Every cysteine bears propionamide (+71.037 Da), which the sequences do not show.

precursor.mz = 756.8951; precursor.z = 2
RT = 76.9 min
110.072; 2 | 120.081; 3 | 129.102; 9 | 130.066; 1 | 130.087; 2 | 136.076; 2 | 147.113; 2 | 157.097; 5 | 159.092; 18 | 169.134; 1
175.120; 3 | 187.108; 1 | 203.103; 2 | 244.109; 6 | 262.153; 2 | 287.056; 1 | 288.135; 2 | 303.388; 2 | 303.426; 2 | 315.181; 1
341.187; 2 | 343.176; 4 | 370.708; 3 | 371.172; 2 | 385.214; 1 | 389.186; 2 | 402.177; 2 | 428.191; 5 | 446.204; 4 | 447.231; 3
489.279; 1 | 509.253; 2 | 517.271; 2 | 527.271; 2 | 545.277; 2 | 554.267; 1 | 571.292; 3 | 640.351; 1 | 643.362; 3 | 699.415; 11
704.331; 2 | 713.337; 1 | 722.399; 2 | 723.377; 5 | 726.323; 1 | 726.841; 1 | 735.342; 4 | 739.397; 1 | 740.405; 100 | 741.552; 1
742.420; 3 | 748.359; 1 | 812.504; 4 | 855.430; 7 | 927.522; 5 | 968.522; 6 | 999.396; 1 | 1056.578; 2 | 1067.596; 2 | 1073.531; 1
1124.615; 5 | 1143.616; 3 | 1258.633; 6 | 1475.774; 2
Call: TTWGVLDPPVGNTR
How sure: 0.99
Next best: none in contention
Formula: C67H105N19O21
Calculated mass: 1511.7732 Da
Intensity explained: 70%
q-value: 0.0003
Protein match: Serine/threonine-protein phosphatase 6 regulatory subunit 3 (PPP6R3, Q5H9R7)
Location: 331-344
Order not shown by the fragments: P9-V10, G11-T13
Ions assigned:
y(7) 740.405
imm(W) 159.092
int. GV-CO 129.102
y(8) 855.430
int. WG 244.109
y(9) 968.522
y(7)-NH3 723.377
int. GV 157.097
b(4)-H2O 428.191
y(11) 1124.615
int. WGV 343.176
b(4) 446.204
y(6) 643.362
y(1) 175.120
y(7)++ 370.708
y(4) 447.231
b(5)-H2O 527.271
b(5) 545.277
b(2) 203.103
y(10) 1067.596
b(3)-H2O 371.172
y(7)-H2O 722.399
b(3) 389.186
int. TW 288.135
b(6)-H2O 640.351
int. GVLD 385.214

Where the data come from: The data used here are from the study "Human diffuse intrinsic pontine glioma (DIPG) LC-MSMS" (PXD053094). Source species: Homo sapiens. Conditions of this sample: material: anti-Flag immunoprecipitate from whole-cell lysate; extract: Flag affinity pull-down, SDS-PAGE gel bands. The peptides result from digestion with trypsin. MS2 spectra: HCD, acquired on Q Exactive HF.